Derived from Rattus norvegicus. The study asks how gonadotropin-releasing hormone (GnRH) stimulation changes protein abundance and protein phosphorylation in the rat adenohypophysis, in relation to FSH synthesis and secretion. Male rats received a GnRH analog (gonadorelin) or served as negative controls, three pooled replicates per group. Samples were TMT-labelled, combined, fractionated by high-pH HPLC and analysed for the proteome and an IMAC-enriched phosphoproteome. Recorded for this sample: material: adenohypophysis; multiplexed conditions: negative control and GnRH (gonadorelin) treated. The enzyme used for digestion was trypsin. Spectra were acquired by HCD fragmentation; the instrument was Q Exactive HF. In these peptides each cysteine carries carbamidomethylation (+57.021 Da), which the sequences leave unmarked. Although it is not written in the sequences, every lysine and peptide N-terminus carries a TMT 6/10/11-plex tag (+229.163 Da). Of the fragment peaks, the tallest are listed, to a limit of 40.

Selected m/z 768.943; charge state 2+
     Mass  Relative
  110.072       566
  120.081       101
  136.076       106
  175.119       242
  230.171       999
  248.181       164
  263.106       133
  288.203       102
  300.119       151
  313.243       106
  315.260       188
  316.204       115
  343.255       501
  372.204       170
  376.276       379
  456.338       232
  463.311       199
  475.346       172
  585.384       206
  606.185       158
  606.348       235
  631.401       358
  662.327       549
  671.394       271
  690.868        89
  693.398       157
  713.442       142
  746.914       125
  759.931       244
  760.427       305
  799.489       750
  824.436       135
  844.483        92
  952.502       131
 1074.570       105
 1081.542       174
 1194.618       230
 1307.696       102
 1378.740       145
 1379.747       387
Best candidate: LIEQMTESK
Confidence in the match: high
Mods: only the fixed ones
Molecular formula: C61[13C]8H119N13[15N]2O21S
Backbone bonds with an ion: 7 of 8
Peaks accounted for:
230.171  intact tag
315.260  a1
343.255  b1
376.276  y1
456.338  b2
463.311  y2
585.384  b3
693.398  y4
713.442  b4
759.931  p-H2O(2+)
760.427  p-NH3(2+)
824.436  y5
844.483  b5
952.502  y6
1074.570  b7
1081.542  y7
1194.618  y8